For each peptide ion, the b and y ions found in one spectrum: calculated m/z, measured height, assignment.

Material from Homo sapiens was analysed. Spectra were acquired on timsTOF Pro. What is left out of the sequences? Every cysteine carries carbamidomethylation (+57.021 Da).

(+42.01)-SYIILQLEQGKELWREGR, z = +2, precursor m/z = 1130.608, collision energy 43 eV
    mass=406.197;height=100 b3
    mass=517.284;height=68 y4
    mass=760.424;height=56 b6
    mass=1073.585;height=58 y8
    mass=1130.607;height=78 y9
    mass=1130.609;height=74 b9
    mass=1258.665;height=78 y10

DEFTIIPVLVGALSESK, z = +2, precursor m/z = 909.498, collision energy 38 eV
    mass=363.187;height=100 y3
    mass=392.145;height=57 b3
    mass=493.193;height=56 b4
    mass=563.304;height=16 y5
    mass=606.277;height=43 b5
    mass=634.341;height=64 y6
    mass=691.362;height=69 y7
    mass=719.361;height=44 b6
    mass=790.430;height=55 y8
    mass=903.515;height=58 y9
    mass=915.482;height=60 b8
    mass=1002.583;height=65 y10
    mass=1099.636;height=69 y11
    mass=1127.635;height=27 b10
    mass=1212.720;height=48 y12
    mass=1325.804;height=31 y13

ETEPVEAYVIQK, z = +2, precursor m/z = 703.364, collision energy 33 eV
    mass=275.171;height=70 y2
    mass=360.140;height=100 b3
    mass=388.255;height=47 y3
    mass=487.324;height=77 y4
    mass=650.387;height=42 y5
    mass=685.304;height=40 b6
    mass=721.424;height=44 y6
    mass=756.341;height=59 b7
    mass=850.467;height=55 y7
    mass=919.404;height=55 b8
    mass=949.535;height=48 y8
    mass=1046.588;height=42 y9
    mass=1175.631;height=44 y10

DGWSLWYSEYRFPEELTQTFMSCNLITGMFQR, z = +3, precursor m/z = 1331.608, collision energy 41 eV
    mass=303.178;height=54 y2
    mass=450.246;height=30 y3
    mass=559.251;height=92 b5
    mass=581.286;height=18 y4
    mass=638.308;height=22 y5
    mass=739.356;height=56 y6
    mass=745.330;height=100 b6
    mass=852.440;height=51 y7
    mass=908.394;height=67 b7
    mass=917.426;height=54 y15++
    mass=965.524;height=63 y8
    mass=967.950;height=51 y16++
    mass=1144.518;height=42 b18++
    mass=1195.042;height=32 b19++
    mass=1202.061;height=70 y20++
    mass=1275.595;height=51 y21++
    mass=1334.097;height=84 b21++
    mass=1457.670;height=44 y12
    mass=1627.734;height=31 b26++